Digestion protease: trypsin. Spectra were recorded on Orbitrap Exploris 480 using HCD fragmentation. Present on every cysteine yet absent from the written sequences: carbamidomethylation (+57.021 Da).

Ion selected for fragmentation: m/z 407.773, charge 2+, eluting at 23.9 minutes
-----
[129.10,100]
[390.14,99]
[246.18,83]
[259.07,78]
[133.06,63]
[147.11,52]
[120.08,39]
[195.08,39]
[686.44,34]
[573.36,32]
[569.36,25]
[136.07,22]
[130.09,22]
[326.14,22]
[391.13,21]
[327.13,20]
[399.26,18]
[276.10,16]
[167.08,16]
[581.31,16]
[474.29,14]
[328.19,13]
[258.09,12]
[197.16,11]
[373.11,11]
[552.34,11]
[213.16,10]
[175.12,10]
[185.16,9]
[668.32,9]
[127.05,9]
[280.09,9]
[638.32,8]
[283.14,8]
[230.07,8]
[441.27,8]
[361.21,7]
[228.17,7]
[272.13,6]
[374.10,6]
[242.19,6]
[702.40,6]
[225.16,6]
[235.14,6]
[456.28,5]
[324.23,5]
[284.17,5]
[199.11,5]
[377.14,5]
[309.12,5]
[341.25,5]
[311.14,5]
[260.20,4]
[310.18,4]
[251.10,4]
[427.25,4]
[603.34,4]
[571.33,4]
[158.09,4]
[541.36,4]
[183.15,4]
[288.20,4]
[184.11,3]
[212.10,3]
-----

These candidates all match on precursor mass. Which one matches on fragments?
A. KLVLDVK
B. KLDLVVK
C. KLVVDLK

The peptide is KLVLDVK (A).

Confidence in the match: 0.99
Fragment annotation: 129.10 is y1-H2O | 130.09 is y1-NH3 | 147.11 is y1 | 225.16 is b2-NH3 | 228.17 is y2-H2O | 242.19 is b2 | 246.18 is y2 | 324.23 is b3-NH3 | 328.19 is internal-VLD | 341.25 is b3 | 361.21 is y3 | 399.26 is precursor-NH3^2 | 427.25 is internal-VLDV | 441.27 is internal-LVLD | 456.28 is y4-H2O | 474.29 is y4 | 552.34 is b5-NH3 | 569.36 is b5 | 573.36 is y5 | 686.44 is y6